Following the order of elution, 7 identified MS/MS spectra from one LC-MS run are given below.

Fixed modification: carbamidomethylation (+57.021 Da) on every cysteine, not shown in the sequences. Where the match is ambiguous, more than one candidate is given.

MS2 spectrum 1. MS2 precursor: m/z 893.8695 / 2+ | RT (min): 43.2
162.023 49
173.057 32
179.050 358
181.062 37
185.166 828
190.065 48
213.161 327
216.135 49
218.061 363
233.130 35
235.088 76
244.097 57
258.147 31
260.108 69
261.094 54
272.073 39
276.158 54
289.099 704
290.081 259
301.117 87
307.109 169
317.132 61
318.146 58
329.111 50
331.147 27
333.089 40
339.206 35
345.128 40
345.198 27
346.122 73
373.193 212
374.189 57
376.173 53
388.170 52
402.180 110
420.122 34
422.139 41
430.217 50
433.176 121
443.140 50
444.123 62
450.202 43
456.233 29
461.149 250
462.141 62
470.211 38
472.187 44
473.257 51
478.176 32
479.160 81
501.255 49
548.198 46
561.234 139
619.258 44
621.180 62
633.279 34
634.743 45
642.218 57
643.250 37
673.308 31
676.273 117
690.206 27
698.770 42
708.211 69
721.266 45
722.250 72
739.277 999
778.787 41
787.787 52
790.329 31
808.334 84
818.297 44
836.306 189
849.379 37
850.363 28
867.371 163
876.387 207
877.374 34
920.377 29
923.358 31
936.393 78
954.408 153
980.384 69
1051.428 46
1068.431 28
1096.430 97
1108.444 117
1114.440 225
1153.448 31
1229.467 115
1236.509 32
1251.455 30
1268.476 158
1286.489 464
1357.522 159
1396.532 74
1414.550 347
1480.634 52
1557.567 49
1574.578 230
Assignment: LVCGAGDCSKPYGDQC
Posterior probability: 99%
Alternatives: none
Theoretical neutral mass: 1785.7120 Da
Matched intensity: 77%
Bond coverage: 14 of 15
Source protein: SCP-related protein (733073, Q152R4)
Measured neutral mass: 1785.724 Da
Fragment assignments: y6 (739.277); a2 (185.166); y2-H2O (289.099); y11 (1286.489); internal CG (218.061); y1 (179.050); y13 (1414.550); b2 (213.161); y2-NH3 (290.081); y4-H2O (461.149); y14 (1574.578); y9 (1114.440); b3 (373.193); y2 (307.109); y7 (867.371); y12 (1357.522); y11-H2O (1268.476); y8 (954.408); internal PYGDQ (561.234); internal PYGD (433.176); y10 (1229.467); y9-H2O (1096.430); internal GDQ (301.117); y4 (479.160); y8-H2O (936.393); y13-H2O (1396.532); internal CGAG (346.122); y6-NH3 (722.250); internal VC (260.108); internal VCG (317.132); internal PYG (318.146); y5 (642.218); internal DQ (244.097); y14^2 (787.787); b14 (1480.634); internal VCGA (388.170); a5 (473.257); b4 (430.217); y14-NH3 (1557.567); internal SK (216.135); b5 (501.255); internal CG-CO (190.065); y11-H2O^2 (634.743); y6-H2O (721.266); y13-H2O^2 (698.770); y14-H2O^2 (778.787); y3 (422.139); internal GDC (333.089); internal GDCS (420.122); internal GD (173.057); b7 (673.308); b9 (920.377); a3 (345.198)

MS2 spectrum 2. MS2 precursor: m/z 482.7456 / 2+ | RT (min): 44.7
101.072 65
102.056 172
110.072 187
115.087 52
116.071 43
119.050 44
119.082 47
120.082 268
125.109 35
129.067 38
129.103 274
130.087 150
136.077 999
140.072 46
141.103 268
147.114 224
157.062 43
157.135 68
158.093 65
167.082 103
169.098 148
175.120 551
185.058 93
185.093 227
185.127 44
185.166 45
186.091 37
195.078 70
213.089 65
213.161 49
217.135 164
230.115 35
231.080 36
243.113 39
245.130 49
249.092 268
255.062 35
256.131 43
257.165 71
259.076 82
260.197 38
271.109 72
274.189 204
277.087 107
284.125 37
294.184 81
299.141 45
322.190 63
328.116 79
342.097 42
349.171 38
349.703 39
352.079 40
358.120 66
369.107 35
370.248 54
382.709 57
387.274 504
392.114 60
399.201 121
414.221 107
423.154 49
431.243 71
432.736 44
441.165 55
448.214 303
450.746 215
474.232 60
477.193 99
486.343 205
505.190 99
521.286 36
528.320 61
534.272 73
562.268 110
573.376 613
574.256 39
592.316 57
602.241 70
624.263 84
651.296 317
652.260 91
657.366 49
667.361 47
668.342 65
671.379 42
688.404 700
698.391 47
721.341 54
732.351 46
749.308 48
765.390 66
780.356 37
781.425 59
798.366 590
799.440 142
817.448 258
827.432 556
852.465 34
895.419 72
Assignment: M[Oxidation]EDSVLVR
Posterior probability: 99%
Alternatives: none
Theoretical neutral mass: 963.4695 Da
Matched intensity: 35%
Bond coverage: 7 of 7
Source protein: T-complex protein 1 subunit epsilon (101743807, A0A8R1WPM8)
Measured neutral mass: 963.477 Da
Fragment assignments: y6 (688.404); y5 (573.376); y1 (175.120); y3 (387.274); a2 (249.092); y7 (817.448); parent-CH4SO^2 (450.746); y4 (486.343); y2 (274.189); immonium E (102.056); y7-H2O (799.440); b2 (277.087); b2-H2O (259.076); b3-CH4SO (328.116); y2-NH3 (257.165); y1-NH3 (158.093); b2-CH4SO (213.089); parent-NH3^2 (474.232); b3 (392.114); y3-NH3 (370.248); y6-NH3 (671.379)

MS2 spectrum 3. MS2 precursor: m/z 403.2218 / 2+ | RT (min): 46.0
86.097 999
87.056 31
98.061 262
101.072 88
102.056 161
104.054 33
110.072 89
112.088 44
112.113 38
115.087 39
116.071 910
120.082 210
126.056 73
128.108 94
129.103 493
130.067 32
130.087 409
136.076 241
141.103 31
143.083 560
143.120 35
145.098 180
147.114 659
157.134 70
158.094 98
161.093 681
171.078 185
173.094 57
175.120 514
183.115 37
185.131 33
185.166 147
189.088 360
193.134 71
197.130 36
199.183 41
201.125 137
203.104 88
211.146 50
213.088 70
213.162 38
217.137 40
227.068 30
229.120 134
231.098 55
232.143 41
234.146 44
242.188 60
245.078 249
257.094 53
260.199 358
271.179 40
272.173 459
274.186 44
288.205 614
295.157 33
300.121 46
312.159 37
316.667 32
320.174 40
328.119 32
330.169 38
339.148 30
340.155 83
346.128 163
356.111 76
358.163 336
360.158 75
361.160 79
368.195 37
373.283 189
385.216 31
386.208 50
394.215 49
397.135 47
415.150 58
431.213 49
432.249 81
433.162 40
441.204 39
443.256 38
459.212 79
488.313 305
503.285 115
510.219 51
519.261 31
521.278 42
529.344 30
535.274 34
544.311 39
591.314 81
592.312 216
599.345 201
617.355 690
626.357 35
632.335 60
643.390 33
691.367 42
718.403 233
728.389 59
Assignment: STEDLLK
Posterior probability: 98%
Alternatives: none
Theoretical neutral mass: 804.4229 Da
Matched intensity: 46%
Bond coverage: 6 of 6
Measured neutral mass: 804.429 Da
Fragment assignments: immonium L/I (86.097); y5 (617.355); a2 (161.093); y1 (147.114); y1-H2O (129.103); y1-NH3 (130.087); b2 (189.088); y2 (260.199); internal EDL (358.163); y4 (488.313); y6 (718.403); y5-H2O (599.345); y3 (373.283); b2-H2O (171.078); internal TED (346.128); immonium E (102.056); internal EDL-H2O (340.155); internal TEDL (459.212); y2-H2O (242.188); b4-H2O (415.150); parent-H2O^2 (394.215); b3-H2O (300.121); b4 (433.162); internal TED-H2O (328.119)

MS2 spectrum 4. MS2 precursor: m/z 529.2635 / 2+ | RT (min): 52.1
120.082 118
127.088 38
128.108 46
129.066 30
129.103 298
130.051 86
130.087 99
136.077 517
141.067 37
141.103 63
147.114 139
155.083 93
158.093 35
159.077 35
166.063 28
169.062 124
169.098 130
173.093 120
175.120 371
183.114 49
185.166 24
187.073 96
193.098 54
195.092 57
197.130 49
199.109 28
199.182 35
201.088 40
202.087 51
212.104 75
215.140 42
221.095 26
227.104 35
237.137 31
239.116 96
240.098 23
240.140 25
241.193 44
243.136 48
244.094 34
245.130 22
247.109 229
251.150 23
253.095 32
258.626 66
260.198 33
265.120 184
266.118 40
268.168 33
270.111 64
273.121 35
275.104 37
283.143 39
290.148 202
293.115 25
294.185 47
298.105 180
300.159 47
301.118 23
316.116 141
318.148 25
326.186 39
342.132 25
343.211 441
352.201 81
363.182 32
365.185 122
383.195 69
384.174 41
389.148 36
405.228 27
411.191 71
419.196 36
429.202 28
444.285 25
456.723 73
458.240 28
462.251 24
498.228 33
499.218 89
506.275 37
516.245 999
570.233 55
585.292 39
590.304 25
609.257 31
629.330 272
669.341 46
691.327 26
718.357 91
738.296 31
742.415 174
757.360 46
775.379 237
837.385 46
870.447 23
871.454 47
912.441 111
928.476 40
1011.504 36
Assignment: EGELLPEDR
Posterior probability: 99%
Alternatives: none
Theoretical neutral mass: 1056.5088 Da
Matched intensity: 36%
Bond coverage: 8 of 8
Source protein: gamma-glutamylcyclotransferase (A0A8R2LUS9)
Measured neutral mass: 1056.512 Da
Fragment assignments: y4 (516.245); y1 (175.120); y5 (629.330); y2 (290.148); b3-H2O (298.105); y6 (742.415); b3 (316.116); b2-H2O (169.062); b2 (187.073); y4-NH3 (499.218); b4-H2O (411.191); y4^2 (258.626); internal GEL (300.159); y7 (871.454); y8 (928.476); y3 (419.196); y2-NH3 (273.121); a2 (159.077); y1-NH3 (158.093); b4 (429.202); internal PED (342.132)

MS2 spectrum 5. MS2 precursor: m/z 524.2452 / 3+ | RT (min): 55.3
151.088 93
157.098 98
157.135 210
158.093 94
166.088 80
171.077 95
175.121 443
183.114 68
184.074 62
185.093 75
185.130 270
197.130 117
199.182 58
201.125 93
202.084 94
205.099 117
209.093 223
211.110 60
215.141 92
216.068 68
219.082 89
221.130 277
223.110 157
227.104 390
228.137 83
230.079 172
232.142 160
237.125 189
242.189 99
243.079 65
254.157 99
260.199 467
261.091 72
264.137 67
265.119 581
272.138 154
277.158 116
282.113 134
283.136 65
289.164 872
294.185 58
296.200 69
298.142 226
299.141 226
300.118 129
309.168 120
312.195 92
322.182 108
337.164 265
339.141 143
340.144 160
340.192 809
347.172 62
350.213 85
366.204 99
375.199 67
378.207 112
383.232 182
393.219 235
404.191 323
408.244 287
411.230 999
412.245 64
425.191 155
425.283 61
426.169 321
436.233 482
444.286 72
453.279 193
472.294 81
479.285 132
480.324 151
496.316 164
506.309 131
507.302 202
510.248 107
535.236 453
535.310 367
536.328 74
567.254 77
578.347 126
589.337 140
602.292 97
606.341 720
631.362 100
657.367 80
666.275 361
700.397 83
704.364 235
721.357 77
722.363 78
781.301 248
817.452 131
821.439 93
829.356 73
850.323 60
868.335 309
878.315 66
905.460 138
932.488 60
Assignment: AGAHVVAPSDMMDNR
Posterior probability: 99%
Alternatives: none
Theoretical neutral mass: 1569.7028 Da
Matched intensity: 30%
Bond coverage: 10 of 14
Measured neutral mass: 1569.714 Da
Fragment assignments: y2 (289.164); b7 (606.341); b5 (436.233); y4 (535.236); y1 (175.121); y5 (666.275); y3 (404.191); y7 (868.335); b4 (337.164); y6 (781.301); y2-NH3 (272.138); b10 (905.460); internal PSD-H2O (282.113); internal PSD (300.118); a7 (578.347); a4 (309.168); y1-NH3 (158.093); y7-H2O (850.323)

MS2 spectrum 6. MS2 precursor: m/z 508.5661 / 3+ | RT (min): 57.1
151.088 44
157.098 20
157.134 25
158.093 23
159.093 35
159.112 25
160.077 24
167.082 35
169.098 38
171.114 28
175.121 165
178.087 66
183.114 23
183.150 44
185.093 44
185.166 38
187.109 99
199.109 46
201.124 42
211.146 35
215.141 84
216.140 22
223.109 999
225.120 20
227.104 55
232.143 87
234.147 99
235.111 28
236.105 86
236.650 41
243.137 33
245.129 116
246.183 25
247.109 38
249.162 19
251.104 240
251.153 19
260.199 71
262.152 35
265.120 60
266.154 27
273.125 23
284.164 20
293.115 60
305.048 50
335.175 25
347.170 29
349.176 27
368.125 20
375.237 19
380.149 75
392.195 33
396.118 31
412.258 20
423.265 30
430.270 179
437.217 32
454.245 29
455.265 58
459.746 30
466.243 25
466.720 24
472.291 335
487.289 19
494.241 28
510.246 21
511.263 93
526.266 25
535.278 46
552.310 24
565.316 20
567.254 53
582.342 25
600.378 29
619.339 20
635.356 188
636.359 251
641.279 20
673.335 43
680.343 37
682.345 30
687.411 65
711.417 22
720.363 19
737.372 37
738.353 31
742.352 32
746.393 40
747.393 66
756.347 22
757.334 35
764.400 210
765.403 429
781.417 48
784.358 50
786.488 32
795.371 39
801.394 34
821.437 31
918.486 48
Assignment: LEFSDHDDVYQR
Posterior probability: 90%
Alternatives: none
Theoretical neutral mass: 1522.6688 Da
Matched intensity: 7%
Bond coverage: 7 of 11
Source protein: Targeting protein for Xklp2 (A0A8R2AQ81)
Measured neutral mass: 1522.676 Da
Fragment assignments: y1 (175.121); a2 (215.141); y6 (795.371); y5 (680.343); b2 (243.137); y3 (466.243); y7^2 (466.720); y1-NH3 (158.093); y10^2 (641.279); y4 (565.316)
Apparently also in the isolation window: SYEYPLSR (2+), giving b2 (251.104); y2 (262.152); y3 (375.237); b3 (380.149); y4 (472.291); y5 (635.356); y6 (764.400)

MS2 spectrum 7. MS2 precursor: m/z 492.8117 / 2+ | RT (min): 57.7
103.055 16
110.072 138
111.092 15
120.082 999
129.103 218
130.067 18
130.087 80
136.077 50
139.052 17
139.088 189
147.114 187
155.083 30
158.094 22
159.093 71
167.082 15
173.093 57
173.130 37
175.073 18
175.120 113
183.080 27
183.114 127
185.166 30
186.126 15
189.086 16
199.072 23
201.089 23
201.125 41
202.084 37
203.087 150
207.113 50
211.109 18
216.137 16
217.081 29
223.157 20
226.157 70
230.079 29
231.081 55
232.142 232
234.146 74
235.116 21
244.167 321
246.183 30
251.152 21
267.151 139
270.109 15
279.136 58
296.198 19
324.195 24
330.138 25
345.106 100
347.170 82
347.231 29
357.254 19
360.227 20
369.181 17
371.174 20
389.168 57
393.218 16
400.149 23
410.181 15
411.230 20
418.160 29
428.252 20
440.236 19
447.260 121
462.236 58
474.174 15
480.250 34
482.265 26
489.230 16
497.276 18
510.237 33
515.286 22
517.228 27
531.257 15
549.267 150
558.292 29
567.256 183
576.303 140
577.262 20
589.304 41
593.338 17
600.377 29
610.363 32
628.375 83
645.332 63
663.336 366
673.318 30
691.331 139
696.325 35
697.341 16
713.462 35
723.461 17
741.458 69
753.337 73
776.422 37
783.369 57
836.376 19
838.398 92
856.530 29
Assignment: KGELSIIPK
Posterior probability: 90%
Alternatives: none
Theoretical neutral mass: 983.6015 Da
Matched intensity: 19%
Bond coverage: 7 of 8
Source protein: Lysine--tRNA ligase (101740883, A0A8R2AK49)
Measured neutral mass: 983.609 Da
Fragment assignments: y2 (244.167); y1-H2O (129.103); y1 (147.114); b6 (628.375); y1-NH3 (130.087); y2-H2O (226.157); b7 (741.458); a7 (713.462); b6-H2O (610.363); a6 (600.377); y8 (856.530); b5 (515.286); b4-NH3 (411.230); b4 (428.252); y3 (357.254); b5-H2O (497.276); b2 (186.126)

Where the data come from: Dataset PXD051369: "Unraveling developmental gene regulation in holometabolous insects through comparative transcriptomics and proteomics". Species: Bombyx mori. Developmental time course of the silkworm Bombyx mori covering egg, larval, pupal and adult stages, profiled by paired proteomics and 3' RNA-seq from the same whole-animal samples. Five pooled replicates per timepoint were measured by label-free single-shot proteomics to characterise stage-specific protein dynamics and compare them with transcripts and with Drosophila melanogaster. Conditions of this sample: material: whole animal; time: egg, freshly laid (white); stage: egg. Enzyme used for proteolysis: trypsin. Spectra were recorded on Orbitrap Exploris 480 using HCD fragmentation.